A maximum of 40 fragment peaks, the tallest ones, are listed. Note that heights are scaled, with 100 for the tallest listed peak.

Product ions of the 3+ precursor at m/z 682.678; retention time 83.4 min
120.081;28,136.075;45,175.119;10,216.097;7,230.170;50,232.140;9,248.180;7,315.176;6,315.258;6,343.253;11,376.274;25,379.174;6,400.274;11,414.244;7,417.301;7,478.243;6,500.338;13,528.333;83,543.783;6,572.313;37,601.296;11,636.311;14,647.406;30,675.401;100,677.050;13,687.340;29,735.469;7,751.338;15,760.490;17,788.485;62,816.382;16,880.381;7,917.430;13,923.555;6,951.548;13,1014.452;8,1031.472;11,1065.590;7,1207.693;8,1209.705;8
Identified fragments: b4+ (675.401); b3+ (528.333); b5+ (788.485); intact tag (230.170); imm. Y (136.075); y6-CH4SO+ (572.313); a4+ (647.406); y7-CH4SO+ (687.340); imm. F (120.081); a5+ (760.490); y8-CH4SO+ (816.382); y7+ (751.338); y6+ (636.311); b6+ (951.548); a3+ (500.338); y9-CH4SO+ (917.430); b2+ (400.274); y10-CH4SO+ (1031.472); b1+ (343.253); y1+ (175.119); y2+ (232.140); b7+ (1065.590); y8+ (880.381); internal NT (216.097); y4-CH4SO+ (414.244); y3+ (379.174); y3-CH4SO+ (315.176); a6+ (923.555); a1+ (315.258); y4+ (478.243)
Putative IDs:
* [TMT6plex]-LGQFLYNTEDGTVM[Oxidation]GR (0.99)
Calculated mass: 2045.0091 Da; Bond coverage: 14 of 15; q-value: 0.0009; Protein: Isoform 2.1 of Sodium/potassium-transporting ATPase subunit beta-2 (nrv2, Q24048-2); Species: Drosophila melanogaster; Order taken from the database: G11-T12

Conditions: The sample originates from Drosophila melanogaster. The sample: run type: fraction series; strain: w1118; material: thorax (skeletal muscle), male; mixed conditions: age 1 week and 8 weeks; fraction: 4. Digestion: trypsin. Mass spectrometer: Orbitrap Fusion. Fragmentation method: HCD.